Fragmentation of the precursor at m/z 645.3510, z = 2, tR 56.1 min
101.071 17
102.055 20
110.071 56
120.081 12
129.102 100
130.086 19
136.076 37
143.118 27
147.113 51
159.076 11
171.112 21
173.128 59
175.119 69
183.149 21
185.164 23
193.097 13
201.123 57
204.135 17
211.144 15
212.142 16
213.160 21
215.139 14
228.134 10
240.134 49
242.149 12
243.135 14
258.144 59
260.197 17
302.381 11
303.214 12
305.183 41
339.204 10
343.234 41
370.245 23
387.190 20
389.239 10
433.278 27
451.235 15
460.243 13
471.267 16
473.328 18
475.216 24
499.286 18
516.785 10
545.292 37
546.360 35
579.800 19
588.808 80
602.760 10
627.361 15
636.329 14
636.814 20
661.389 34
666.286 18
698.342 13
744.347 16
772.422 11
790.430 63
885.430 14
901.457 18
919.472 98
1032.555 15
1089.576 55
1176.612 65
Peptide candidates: {"ISGLEEDLKTGK": "99%"}
Mods: none
Chemical formula: C55H96N14O21
Share of listed intensity explained: 68%
Bond coverage: 11 of 11
Order taken from the database: none
What each peak is: immonium E at 102.055; y1-H2O at 129.102; y1-NH3 at 130.086; int GL-CO at 143.118; y1 at 147.113; int TG at 159.076; int GL at 171.112; a2 at 173.128; b2 at 201.123; y2 at 204.135; int LE-CO at 215.139; b3-H2O at 240.134; int LE at 243.135; b3 at 258.144; y3 at 305.183; int LKT at 343.234; int SGLE at 387.190; y4 at 433.278; y8-H2O++ at 451.235; y8++ at 460.243; y9++ at 516.785; y10++ at 545.292; y5 at 546.360; y11-H2O++ at 579.800; y11++ at 588.808; y6 at 661.389; b7 at 744.347; y7-H2O at 772.422; y7 at 790.430; y8-H2O at 901.457; y8 at 919.472; y9 at 1032.555; y10 at 1089.576; y11 at 1176.612

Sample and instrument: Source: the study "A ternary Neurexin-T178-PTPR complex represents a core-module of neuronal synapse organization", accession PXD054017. The study covers Mus musculus and Rattus norvegicus. Brain or neuron membrane fractions solubilized in CL-91, affinity-purified, run briefly on SDS-PAGE, lanes cut in two sections, in-gel trypsin digest; nanoLC C18, acetic acid/acetonitrile gradient, Orbitrap Elite (CID top10) or Q Exactive HF-X (HCD top25), positive mode. Conditions of this sample: material: brain membrane fraction; treatment: none (input membranes); method: Q Exactive HF-X, HCD top25. Peptides were produced with trypsin as the protease. The peptide ions were fragmented by HCD.